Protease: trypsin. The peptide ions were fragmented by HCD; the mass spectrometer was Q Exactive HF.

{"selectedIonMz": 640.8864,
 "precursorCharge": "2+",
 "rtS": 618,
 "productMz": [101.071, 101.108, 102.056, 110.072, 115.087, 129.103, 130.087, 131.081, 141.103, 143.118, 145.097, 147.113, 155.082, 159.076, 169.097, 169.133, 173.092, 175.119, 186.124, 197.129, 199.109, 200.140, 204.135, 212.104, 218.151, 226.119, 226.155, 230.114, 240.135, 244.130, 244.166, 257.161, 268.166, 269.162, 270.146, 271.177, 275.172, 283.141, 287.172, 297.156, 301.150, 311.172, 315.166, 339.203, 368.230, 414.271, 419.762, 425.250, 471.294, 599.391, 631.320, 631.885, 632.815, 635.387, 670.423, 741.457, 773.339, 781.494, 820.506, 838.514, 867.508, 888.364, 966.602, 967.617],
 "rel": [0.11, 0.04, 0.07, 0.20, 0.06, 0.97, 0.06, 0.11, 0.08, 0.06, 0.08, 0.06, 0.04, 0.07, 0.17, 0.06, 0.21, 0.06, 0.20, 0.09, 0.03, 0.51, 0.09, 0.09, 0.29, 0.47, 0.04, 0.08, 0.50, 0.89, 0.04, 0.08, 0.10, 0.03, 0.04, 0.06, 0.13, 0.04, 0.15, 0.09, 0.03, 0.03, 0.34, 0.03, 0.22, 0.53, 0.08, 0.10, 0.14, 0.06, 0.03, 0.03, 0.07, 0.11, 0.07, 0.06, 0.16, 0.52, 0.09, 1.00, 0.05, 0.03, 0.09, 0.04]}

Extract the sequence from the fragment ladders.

Given a precursor m/z of 640.8864 and a charge of 2+, the neutral mass equals 1279.758 Da.

y series read C-terminus first; origin at water plus a proton (19.018):
y1 147.113: +128.095 = K
y2 218.151: +71.038 = A
y4 414.271: +196.120 = a gap (could be P + V, in either order)
y5 599.391: +185.120 = K(+57.02)
y6 670.423: +71.032 = A
y7 741.457: +71.034 = A
y8 838.514: +97.057 = P
y9 966.602: +128.088 = K
From the final y ion to the full peptide (MH+): 314.16 = a gap (could be K + W, in either order)

b series | from N-terminus | start H+ (1.007):
b2 173.092: +172.085 = a gap (could be A + T, in either order)
b3 244.130: +71.038 = A
b4 315.166: +71.036 = A
b? 867.508: +552.342 = a gap, left open

From these steps alone: (172.085 Da)AAKPAAK(cam)(196.120 Da)AK.

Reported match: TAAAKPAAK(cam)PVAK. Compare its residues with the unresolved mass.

TA accounts for the 172.085 gap (calc. 172.085).
PV accounts for the 196.120 gap (calc. 196.121).
Calculated mass 1279.761 Da; observed 1279.758 Da.

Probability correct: 0.90
Peak annotations:
101.11	imm K
129.10	y1-H2O
130.09	y1-NH3
141.10	int PA-CO
145.10	a2
147.11	y1
155.08	b2-H2O
169.10	int PA
169.13	int PV-CO
173.09	b2
197.13	int PV
200.14	y2-H2O
218.15	y2
226.12	b3-H2O
226.16	int KP
240.14	int PAA
244.13	b3
257.16	int AK(cam)
268.17	int PVA
271.18	int AAK
287.17	a4
297.16	b4-H2O
315.17	b4
368.23	int AAKP
414.27	y4
419.76	y8 2+
425.25	b5-H2O
599.39	y5
631.89	parent-H2O 2+
670.42	y6
741.46	y7
838.51	y8
867.51	b9
966.60	y9